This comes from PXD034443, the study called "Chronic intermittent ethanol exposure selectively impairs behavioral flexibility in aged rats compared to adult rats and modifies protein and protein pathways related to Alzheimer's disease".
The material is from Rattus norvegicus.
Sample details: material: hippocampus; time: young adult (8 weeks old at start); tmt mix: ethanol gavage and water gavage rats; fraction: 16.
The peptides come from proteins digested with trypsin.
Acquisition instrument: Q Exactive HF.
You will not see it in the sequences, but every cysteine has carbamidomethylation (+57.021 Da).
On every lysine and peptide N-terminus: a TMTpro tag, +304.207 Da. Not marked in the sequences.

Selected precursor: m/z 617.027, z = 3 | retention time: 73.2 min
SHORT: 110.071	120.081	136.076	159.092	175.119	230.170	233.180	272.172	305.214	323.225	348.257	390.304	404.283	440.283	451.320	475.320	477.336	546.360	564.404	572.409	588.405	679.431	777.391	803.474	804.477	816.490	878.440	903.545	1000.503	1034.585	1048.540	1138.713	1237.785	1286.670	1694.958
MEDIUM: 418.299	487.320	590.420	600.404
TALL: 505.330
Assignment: LQAWVMHDIK
Match confidence: very high
Close rivals: none in contention
Modified residues: only the fixed ones | Theoretical neutral mass: 1848.0577 Da | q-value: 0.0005 | From protein: ADP-ribosyl cyclase/cyclic ADP-ribose hydrolase 1 (Cd38, Q64244) | Protein positions: 241-250 | Protein's organism: Rattus norvegicus
Identified fragments: {"451.320": "y1", "564.404": "y2", "679.431": "y3", "816.490": "y4", "418.299": "b1", "546.360": "b2", "803.474": "b4", "390.304": "a1", "110.071": "imm(H)", "159.092": "imm(W)", "305.214": "cleaved tag"}